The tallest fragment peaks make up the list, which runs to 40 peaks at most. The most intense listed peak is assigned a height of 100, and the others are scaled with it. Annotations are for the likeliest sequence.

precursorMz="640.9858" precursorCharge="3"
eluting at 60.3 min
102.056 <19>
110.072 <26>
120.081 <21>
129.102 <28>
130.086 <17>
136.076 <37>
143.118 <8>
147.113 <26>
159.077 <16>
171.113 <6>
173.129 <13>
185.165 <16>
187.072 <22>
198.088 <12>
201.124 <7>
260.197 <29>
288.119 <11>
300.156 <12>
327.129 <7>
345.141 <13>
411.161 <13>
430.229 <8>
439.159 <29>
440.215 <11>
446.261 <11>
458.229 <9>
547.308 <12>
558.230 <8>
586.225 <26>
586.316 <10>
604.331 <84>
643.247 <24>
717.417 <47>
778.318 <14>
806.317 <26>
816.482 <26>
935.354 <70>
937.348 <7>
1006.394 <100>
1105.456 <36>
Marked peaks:
102.056,immonium E
110.072,immonium H
120.081,immonium F
129.102,y1-H2O
130.086,y1-NH3
136.076,immonium Y
143.118,internal AV-CO
147.113,y1
159.077,a2
171.113,internal AV
187.072,b2
260.197,y2
288.119,internal TGE
300.156,internal EAV
345.141,internal GTGE
411.161,a4
439.159,b4
446.261,y4
547.308,y5
558.230,a5
586.225,b5
586.316,y6-H2O
604.331,y6
643.247,b6
717.417,y7
778.318,a7
806.317,b7
816.482,y8
935.354,b8
1006.394,b9
1105.456,b10
Candidate sequences: {"DADHFGYEAVVLGTGELK": "near certain, 99%"}
Formula: C86H129N21O29
Calculated monoisotopic mass: 1919.9265 Da
Matched intensity: 90%
Bonds covered: 14 of 17
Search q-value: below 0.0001
Precursor neutral mass: 1919.936 Da
Residues whose order the peaks leave open: D1-A2, D3-H4, G15-E16

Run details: Experimental condition: material: cell pellet. Proteins were cut into peptides with trypsin. The mass spectrometer used for acquisition was Q Exactive.